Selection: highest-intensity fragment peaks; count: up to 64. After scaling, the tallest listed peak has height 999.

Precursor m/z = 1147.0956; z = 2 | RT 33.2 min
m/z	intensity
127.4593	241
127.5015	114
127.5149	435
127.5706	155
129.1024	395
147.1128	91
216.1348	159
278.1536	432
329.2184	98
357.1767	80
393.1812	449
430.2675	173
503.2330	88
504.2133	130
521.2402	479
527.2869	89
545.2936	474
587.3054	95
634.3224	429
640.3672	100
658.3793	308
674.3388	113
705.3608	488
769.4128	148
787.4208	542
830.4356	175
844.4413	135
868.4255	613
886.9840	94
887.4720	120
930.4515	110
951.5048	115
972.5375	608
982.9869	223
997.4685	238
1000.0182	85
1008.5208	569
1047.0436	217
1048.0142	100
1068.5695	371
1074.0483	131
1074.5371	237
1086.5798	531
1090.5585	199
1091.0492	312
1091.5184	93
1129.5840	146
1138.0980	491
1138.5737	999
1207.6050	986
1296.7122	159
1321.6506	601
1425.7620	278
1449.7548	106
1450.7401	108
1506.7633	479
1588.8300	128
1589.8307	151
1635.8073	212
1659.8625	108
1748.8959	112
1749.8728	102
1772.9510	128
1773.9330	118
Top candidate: ISKTDLEGKNPLEYALQDMK (very strong)
Modifications: none; Formula: C100H165N25O34S; Theoretical neutral mass: 2292.1671 Da; Error: +4.1 ppm; Intensity explained: 84%; Bonds covered: 18 of 19; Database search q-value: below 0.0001; Source protein: Small ribosomal subunit protein uS13 (rps13, Q6LXN1); Species: Methanococcus maripaludis; Observed mass: 2292.177 Da; Order taken from the database: P11-L12
Annotated peaks:
- y1, 147.1128
- y2, 278.1536
- y3, 393.1812
- y4, 521.2402
- y5, 634.3224
- y6, 705.3608
- y7, 868.4255
- y8, 997.4685
- y10, 1207.6050
- y11, 1321.6506
- y12, 1449.7548
- y13, 1506.7633
- y14, 1635.8073
- y15, 1748.8959
- y17++, 982.9869
- y18++, 1047.0436
- y19++, 1090.5585
- b3, 329.2184
- b4, 430.2675
- b5, 545.2936
- b6, 658.3793
- b7, 787.4208
- b8, 844.4413
- b9, 972.5375
- b10, 1086.5798
- b12, 1296.7122
- b13, 1425.7620
- b14, 1588.8300
- b15, 1659.8625
- b15++, 830.4356
- b16, 1772.9510
- b16++, 886.9840
- b18++, 1008.5208
- b19++, 1074.0483
- y1-H2O, 129.1024
- y4-H2O, 503.2330
- y4-NH3, 504.2133
- b5-H2O, 527.2869
- b6-H2O, 640.3672
- b7-H2O, 769.4128
- b10-H2O, 1068.5695
- precursor-H2O++, 1138.0980
- precursor-NH3++, 1138.5737
- int(SK), 216.1348
- int(LQD), 357.1767
- b14 isotope, 1589.8307

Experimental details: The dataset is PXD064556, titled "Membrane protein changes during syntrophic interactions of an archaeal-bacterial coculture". Species listed for the study: Nitratidesulfovibrio vulgaris str. Hildenborough and Methanococcus maripaludis S2. Conditions of this sample: treatment: monoculture; material: whole cells; medium: CCMA medium, anaerobic, 37 °C; time: stationary phase. The sample was digested using trypsin. Spectra were acquired by HCD fragmentation; the instrument was Orbitrap Exploris 480.